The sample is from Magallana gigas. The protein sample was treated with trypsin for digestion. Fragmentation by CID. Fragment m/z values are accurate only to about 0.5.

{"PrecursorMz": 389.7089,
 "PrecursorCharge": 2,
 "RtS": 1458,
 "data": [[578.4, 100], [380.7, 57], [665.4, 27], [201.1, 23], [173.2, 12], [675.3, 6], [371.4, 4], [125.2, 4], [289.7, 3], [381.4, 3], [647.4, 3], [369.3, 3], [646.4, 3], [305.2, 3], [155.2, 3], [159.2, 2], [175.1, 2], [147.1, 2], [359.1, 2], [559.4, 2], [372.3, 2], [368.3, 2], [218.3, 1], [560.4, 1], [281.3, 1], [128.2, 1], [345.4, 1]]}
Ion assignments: y1 (147.1); y3 (305.2); y5 (578.4); y5++ (289.7); y6 (665.4); b2 (201.1); y6-H2O (647.4); b3-H2O (369.3); a2 (173.2); p-H2O++ (380.7); imm. W (159.2)
Rank 1: LSWSSAK, 95%
PTMs: none | Error: +1.5 ppm | Explained intensity: 86% | Backbone bonds with an ion: 4 of 6 | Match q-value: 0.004 | Neutral mass: 777.403 Da | Order not shown by the fragments: W3-S4, S5-A6